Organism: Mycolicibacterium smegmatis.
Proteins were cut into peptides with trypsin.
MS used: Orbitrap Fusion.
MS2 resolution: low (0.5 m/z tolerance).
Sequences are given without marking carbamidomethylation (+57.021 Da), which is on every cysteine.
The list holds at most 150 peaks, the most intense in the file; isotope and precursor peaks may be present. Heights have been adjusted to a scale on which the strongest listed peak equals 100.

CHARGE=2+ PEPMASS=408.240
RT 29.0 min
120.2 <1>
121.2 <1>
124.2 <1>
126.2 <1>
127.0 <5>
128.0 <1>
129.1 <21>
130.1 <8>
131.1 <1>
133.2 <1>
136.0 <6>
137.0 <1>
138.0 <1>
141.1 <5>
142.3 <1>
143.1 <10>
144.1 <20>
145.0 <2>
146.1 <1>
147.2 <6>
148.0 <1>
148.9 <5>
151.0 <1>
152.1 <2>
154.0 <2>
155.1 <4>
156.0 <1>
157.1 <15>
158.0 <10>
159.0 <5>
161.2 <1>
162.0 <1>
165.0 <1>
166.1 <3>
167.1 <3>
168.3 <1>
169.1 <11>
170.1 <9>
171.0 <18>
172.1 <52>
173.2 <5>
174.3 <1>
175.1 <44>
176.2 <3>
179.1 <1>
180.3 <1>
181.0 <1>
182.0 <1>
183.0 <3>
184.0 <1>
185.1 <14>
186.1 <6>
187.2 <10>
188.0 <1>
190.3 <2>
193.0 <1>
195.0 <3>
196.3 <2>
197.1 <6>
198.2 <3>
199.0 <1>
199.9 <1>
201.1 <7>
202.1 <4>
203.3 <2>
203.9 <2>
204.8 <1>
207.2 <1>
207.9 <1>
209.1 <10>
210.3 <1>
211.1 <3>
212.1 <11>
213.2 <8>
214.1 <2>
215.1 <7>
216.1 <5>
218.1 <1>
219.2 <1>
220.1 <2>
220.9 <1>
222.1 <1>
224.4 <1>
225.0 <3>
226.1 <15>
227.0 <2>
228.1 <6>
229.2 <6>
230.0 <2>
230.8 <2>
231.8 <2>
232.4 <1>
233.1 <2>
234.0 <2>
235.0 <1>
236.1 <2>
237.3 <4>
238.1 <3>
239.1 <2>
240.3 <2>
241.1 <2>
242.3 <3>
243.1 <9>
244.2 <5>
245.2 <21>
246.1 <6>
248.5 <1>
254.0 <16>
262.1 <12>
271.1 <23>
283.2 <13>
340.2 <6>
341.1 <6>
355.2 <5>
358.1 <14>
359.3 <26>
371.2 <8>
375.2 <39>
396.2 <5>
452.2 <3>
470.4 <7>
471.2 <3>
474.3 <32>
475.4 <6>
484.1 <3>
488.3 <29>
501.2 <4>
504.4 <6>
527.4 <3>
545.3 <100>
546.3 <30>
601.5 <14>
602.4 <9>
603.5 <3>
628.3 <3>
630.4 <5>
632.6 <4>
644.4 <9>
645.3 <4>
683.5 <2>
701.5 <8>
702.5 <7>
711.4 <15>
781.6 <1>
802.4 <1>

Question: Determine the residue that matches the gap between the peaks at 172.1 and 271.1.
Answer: A gap of 99.0 fits valine (V), residue mass 99.1.

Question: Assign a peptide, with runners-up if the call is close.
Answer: NGVAVLSR 99%

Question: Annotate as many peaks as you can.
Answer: 175.1 -> y1, 262.1 -> y2, 375.2 -> y3, 474.3 -> y4, 545.3 -> y5, 644.4 -> y6, 701.5 -> y7, 172.1 -> b2, 271.1 -> b3, 157.1 -> y1-18, 245.2 -> y2-17, 527.4 -> y5-18, 683.5 -> y7-18, 154.0 -> b2-18, 155.1 -> b2-17, 144.1 -> a2, 243.1 -> a3, 475.4 -> y4+i, 546.3 -> y5+i, 645.3 -> y6+i